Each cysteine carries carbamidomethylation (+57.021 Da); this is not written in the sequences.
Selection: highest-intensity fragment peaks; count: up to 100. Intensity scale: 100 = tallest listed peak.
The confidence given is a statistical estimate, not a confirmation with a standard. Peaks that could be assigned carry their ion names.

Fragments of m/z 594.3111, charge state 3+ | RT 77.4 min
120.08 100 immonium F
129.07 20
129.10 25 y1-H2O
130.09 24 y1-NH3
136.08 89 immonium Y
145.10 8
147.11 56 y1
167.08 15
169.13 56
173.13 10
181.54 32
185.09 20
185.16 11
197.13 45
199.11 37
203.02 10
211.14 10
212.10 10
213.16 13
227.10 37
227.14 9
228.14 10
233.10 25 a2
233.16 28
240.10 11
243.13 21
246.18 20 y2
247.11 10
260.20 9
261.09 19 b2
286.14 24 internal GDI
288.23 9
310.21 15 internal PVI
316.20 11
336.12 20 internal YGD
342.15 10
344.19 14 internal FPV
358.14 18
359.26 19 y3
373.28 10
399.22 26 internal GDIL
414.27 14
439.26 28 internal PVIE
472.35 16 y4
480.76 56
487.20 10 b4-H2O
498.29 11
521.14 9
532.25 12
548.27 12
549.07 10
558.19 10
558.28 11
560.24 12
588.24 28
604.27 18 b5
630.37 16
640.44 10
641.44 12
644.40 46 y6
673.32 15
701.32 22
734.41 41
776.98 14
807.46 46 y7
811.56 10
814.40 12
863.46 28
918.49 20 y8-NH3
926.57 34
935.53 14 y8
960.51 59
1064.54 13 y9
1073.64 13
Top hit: EMFPVIEQYGDILVK
Assignment confidence: firm
Modified residues: none
Calculated mass: 1779.9117 Da
Mass error: -0.1 ppm
Intensity explained: 42%
Precursor neutral mass: 1779.911 Da

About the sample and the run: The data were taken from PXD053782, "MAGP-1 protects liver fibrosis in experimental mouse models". Source organism: Mus musculus. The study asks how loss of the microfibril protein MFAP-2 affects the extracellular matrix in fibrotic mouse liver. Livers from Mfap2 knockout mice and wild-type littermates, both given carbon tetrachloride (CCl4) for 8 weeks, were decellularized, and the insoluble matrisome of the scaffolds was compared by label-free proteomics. The digest was prepared with trypsin. Spectra were acquired by HCD fragmentation; the instrument was LTQ Orbitrap Elite.